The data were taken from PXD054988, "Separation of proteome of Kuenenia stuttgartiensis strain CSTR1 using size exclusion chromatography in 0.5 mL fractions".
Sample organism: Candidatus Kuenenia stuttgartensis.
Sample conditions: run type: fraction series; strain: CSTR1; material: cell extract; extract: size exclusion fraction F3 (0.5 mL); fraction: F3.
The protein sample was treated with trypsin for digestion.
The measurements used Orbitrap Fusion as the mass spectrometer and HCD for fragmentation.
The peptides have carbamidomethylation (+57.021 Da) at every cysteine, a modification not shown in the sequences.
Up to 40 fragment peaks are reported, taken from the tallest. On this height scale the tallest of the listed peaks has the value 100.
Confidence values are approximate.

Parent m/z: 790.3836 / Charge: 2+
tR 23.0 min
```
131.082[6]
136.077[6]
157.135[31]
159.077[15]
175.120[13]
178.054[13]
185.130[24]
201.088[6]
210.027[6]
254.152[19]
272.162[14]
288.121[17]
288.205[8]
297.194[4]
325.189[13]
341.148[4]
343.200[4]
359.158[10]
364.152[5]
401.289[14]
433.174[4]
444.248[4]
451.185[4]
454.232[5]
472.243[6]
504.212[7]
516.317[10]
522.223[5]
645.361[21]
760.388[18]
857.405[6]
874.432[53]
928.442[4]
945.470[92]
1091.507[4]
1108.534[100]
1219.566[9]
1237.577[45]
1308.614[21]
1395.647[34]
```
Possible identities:
  ALSAEYANDEDIIR: firm
Modifications: none
Formula: C67H106N18O26
Precursor error: +0.1 ppm
Bonds covered: 12 of 13
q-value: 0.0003
Organism: Kuenenia stuttgartiensis
Precursor neutral mass: 1578.753 Da
Order taken from the database: A1-L2
Peaks accounted for: internal SA-CO 131.082; imm Y 136.077; a2 157.135; internal SA 159.077; y1 175.120; b2 185.130; internal AE 201.088; b3-H2O 254.152; b3 272.162; internal SAE 288.121; y2 288.205; b4-H2O 325.189; b4 343.200; internal AEY 364.152; y3 401.289; a5 444.248; internal SAEY 451.185; b5-H2O 454.232; b5 472.243; y4 516.317; y5 645.361; y6 760.388; y7-NH3 857.405; y7 874.432; y8-NH3 928.442; y8 945.470; y9-NH3 1091.507; y9 1108.534; y10-H2O 1219.566; y10 1237.577; y11 1308.614; y12 1395.647